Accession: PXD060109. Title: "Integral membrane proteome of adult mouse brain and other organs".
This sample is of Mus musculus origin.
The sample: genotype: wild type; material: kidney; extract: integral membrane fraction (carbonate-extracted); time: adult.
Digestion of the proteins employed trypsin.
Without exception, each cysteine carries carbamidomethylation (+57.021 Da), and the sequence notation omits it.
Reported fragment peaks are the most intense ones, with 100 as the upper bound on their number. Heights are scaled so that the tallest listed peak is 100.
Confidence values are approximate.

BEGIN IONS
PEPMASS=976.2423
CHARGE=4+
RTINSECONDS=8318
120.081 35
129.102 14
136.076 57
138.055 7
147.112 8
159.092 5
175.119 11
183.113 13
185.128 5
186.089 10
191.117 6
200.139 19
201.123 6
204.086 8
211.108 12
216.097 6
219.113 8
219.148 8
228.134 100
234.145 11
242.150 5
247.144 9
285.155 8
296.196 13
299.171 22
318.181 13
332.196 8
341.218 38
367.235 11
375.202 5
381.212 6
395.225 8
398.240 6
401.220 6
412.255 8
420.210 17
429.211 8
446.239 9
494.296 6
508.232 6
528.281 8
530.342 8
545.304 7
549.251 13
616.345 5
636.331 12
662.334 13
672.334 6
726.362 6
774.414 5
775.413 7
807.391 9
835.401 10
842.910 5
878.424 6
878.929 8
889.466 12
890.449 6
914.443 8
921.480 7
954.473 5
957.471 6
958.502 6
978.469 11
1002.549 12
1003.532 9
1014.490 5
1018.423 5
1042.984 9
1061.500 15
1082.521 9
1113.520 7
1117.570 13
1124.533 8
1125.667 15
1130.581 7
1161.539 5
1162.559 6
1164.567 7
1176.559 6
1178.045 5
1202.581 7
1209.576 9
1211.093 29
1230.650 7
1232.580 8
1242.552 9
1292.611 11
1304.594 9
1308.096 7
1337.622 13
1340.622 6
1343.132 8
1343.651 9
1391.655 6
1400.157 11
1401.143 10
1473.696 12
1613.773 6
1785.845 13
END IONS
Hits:
1. LNLAFVANLFNTYPCLHKPDNNDIDLNLLEGESK [0.99]
Elemental formula: C174H269N45O55S; Precursor error: +1.1 ppm; Share of listed intensity explained: 61%; Bonds covered: 21 of 33; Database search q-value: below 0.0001; Organism: Mus musculus; Neutral mass: 3900.940 Da; Residues whose order the peaks leave open: L1-N2, F5-L9, C15-H17, P19-D23, G31-E32
Marked peaks:
mz,ion
147.112,y1
234.145,y2
420.210,y4
549.251,y5
662.334,y6
775.413,y7
889.466,y8
1002.549,y9
1117.570,y10
1230.650,y11
1785.845,y16
957.471,y17++
1162.559,y20++
1211.093,y21++
1292.611,y22++
1343.132,y23++
1400.157,y24++
1473.696,y25++
228.134,b2
341.218,b3
412.255,b4
129.102,y1-H2O
1202.581,y21-NH3++
1391.655,y24-NH3++
1613.773,y28-H2O++
211.108,b2-NH3
395.225,b4-NH3
200.139,a2
185.128,int LA
186.089,int AN
191.117,int AF-CO
216.097,int NT
219.113,int AF
219.148,int FV-CO
247.144,int FV
285.155,int VAN
299.171,int NLA
318.181,int AFV
332.196,int LAF
375.202,int NLF
398.240,int VANL
446.239,int NLAF
508.232,int PCLH
636.331,int PCLHK
120.081,immonium F
136.076,immonium Y